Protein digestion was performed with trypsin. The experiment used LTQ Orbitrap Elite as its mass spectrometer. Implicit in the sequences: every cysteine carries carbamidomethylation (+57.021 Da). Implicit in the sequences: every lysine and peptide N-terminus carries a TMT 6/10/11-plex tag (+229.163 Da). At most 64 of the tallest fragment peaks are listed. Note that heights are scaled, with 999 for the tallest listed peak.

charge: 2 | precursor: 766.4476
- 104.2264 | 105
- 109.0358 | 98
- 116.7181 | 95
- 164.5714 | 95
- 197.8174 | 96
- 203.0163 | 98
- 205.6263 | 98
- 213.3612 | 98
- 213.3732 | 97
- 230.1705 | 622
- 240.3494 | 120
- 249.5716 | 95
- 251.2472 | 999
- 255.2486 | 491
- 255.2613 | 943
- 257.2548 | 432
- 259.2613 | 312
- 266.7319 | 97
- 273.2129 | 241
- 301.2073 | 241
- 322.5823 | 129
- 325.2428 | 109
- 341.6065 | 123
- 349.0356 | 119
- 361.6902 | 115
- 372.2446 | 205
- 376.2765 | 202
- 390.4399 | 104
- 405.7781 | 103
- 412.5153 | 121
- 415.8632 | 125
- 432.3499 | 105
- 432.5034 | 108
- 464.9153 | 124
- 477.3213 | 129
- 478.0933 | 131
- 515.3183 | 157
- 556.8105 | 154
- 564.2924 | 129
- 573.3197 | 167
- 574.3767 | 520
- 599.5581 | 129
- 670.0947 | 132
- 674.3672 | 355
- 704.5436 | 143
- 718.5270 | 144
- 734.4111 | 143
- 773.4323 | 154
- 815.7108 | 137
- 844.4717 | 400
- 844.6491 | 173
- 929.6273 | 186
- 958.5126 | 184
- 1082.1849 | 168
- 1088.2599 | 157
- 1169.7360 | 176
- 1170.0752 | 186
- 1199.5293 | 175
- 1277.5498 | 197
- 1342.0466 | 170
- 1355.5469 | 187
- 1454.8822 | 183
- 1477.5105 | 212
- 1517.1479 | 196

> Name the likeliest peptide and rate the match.
AASNTVANPTK
Estimated confidence: confident

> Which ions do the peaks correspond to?
230.1705 [cleaved tag] | 273.2129 [a1] | 301.2073 [b1] | 372.2446 [b2] | 376.2765 [y1] | 477.3213 [y2] | 573.3197 [b4] | 574.3767 [y3] | 674.3672 [b5] | 773.4323 [b6] | 844.4717 [b7] | 958.5126 [b8]

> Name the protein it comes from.
Nucleolin (MGAL_10B047439, A0A8B6ETB5), residues 87 to 97.

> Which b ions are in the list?
b1, b2, b4, b5, b6, b7 and b8.

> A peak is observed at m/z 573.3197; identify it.
Peak at m/z 573.3197, assigned b4: the first 4 residues (AASN), charge 1+.

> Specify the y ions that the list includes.
y1, y2 and y3.